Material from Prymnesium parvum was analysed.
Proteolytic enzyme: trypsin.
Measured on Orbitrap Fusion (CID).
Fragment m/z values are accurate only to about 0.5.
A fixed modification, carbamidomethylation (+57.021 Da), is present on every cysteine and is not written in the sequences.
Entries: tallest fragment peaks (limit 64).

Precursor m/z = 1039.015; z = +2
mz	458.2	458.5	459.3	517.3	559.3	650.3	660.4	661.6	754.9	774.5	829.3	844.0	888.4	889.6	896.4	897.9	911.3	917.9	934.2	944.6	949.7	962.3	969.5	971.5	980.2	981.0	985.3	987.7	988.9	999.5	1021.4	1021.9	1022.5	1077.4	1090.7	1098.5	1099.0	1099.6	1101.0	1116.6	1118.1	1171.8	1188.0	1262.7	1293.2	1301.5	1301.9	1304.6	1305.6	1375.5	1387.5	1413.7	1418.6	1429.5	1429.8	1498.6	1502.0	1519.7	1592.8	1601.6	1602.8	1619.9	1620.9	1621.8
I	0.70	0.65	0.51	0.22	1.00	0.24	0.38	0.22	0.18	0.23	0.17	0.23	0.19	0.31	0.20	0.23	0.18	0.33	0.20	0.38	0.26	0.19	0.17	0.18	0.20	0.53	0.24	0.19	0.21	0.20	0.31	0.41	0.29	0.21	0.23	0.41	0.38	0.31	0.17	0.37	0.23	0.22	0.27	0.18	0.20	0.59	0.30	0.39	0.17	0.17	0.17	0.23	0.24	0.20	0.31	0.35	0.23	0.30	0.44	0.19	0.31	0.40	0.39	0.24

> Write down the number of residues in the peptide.
18 amino acid residues.

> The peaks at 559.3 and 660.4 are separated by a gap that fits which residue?
The gap comes to 101.1. The residue that fits is threonine (T), residue mass 101.0.

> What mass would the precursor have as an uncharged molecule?
By the relation M = (m/z − 1.00728) × 2, M is 2076.015 Da.

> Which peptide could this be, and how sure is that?
1) GSVLEYQGQQVDLTTPWR (99%)

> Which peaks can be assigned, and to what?
458.2 [y3]; 559.3 [y4]; 660.4 [y5]; 888.4 [y7]; 987.7 [y8]; 917.9 [y15++]; 1090.7 [b10]; 1304.6 [b12]; 1619.9 [b15]; 969.5 [y8-H2O]; 1171.8 [b11-H2O]; 1305.6 [b12 13C]; 1620.9 [b15 13C]

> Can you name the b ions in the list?
b10, b12 and b15.

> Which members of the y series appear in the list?
y3, y4, y5, y7, y8 and y15.

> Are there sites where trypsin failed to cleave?
Missed cleavages: none.

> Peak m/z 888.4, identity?
The identity of the m/z 888.4 peak is y7: the last 7 residues (DLTTPWR), charge 1+.